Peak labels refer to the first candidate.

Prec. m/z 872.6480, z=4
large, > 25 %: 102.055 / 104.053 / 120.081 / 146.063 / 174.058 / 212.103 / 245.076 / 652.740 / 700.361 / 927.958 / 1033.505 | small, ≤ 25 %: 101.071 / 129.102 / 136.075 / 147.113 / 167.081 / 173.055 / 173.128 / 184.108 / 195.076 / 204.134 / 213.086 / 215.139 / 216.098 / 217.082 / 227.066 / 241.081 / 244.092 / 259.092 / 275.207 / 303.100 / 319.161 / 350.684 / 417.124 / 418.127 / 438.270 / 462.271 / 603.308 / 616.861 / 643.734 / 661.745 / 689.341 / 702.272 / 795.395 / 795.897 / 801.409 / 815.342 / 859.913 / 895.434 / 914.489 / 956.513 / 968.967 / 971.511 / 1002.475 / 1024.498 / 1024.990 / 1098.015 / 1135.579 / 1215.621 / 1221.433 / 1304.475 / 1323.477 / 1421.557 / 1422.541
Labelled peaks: 1033.505 -> y17²⁺, 927.958 -> y15²⁺, 102.055 -> immonium E, 120.081 -> immonium F, 652.740 -> b12-H2O²⁺, 129.102 -> y1-H2O, 136.075 -> immonium Y, 1304.475 -> b12-H2O, 1024.990 -> y17-NH3²⁺, 147.113 -> y1, 661.745 -> b12²⁺, 173.055 -> b2, 1421.557 -> b13, 689.341 -> y17³⁺, 1221.433 -> b11, 1024.498 -> y17-H2O²⁺, 438.270 -> y3, 275.207 -> y2, 101.071 -> immonium Q, 702.272 -> b13-H2O²⁺, 417.124 -> b4
Peptide candidates: {"GDEDTKDDSEETVPNPFSQLTDQELEEYKK with an M+1 precursor": "90%"}
Mods: none
Elemental formula: C147H224N36O62
Monoisotopic mass: 3485.5482 Da
Explained intensity: 41%
Bond coverage: 9 of 29
From protein: Beta-adducin (ADD2, P35612)
Species: Homo sapiens
Measured neutral mass: 3486.563 Da (M+1 peak)

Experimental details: Taxonomy: Homo sapiens. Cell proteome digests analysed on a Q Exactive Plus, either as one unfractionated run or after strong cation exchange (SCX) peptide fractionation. Conditions of this sample: method: strong cation exchange fractionation; extract: strong cation exchange peptide fraction; fraction: SCX fraction 3. enzyme=trypsin. The method of fragmentation was HCD.